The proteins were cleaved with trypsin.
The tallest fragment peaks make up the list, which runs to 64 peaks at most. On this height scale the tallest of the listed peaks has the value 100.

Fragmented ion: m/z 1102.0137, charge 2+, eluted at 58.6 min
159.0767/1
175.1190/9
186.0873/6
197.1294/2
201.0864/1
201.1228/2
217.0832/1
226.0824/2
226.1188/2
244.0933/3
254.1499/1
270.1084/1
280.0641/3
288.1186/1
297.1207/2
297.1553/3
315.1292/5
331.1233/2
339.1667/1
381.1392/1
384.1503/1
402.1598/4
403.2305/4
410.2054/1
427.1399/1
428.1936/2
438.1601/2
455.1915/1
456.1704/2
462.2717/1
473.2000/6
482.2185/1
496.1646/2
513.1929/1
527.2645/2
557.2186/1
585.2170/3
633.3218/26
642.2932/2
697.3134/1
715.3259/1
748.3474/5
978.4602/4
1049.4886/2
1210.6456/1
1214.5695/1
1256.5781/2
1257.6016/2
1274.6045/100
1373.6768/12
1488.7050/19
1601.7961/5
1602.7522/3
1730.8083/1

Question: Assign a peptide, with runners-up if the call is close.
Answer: {"ASENAEIDVPQAMVDTELDR": "99%"}

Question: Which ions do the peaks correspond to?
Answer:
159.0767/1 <b2>
175.1190/9 <y1>
186.0873/6 <internal NA>
197.1294/2 <internal VP>
201.0864/1 <internal AE>
201.1228/2 <n/a>
217.0832/1 <internal SE>
226.0824/2 <internal EN-H2O>
226.1188/2 <internal PQ>
244.0933/3 <internal EN>
254.1499/1 <n/a>
270.1084/1 <b3-H2O>
280.0641/3 <n/a>
288.1186/1 <b3>
297.1207/2 <internal ENA-H2O>
297.1553/3 <internal PQA>
315.1292/5 <internal ENA>
331.1233/2 <internal SEN>
339.1667/1 <n/a>
381.1392/1 <n/a>
384.1503/1 <b4-H2O>
402.1598/4 <b4>
403.2305/4 <y3>
410.2054/1 <n/a>
427.1399/1 <n/a>
428.1936/2 <internal PQAM>
438.1601/2 <n/a>
455.1915/1 <b5-H2O>
456.1704/2 <b5-NH3>
462.2717/1 <n/a>
473.2000/6 <b5>
482.2185/1 <n/a>
496.1646/2 <n/a>
513.1929/1 <n/a>
527.2645/2 <internal PQAMV>
557.2186/1 <n/a>
585.2170/3 <b6-NH3>
633.3218/26 <y5>
642.2932/2 <internal PQAMVD>
697.3134/1 <b7-H2O>
715.3259/1 <b7>
748.3474/5 <y6>
978.4602/4 <y8>
1049.4886/2 <y9>
1210.6456/1 <n/a>
1214.5695/1 <n/a>
1256.5781/2 <n/a>
1257.6016/2 <n/a>
1274.6045/100 <y11>
1373.6768/12 <y12>
1488.7050/19 <y13>
1601.7961/5 <y14>
1602.7522/3 <n/a>
1730.8083/1 <y15>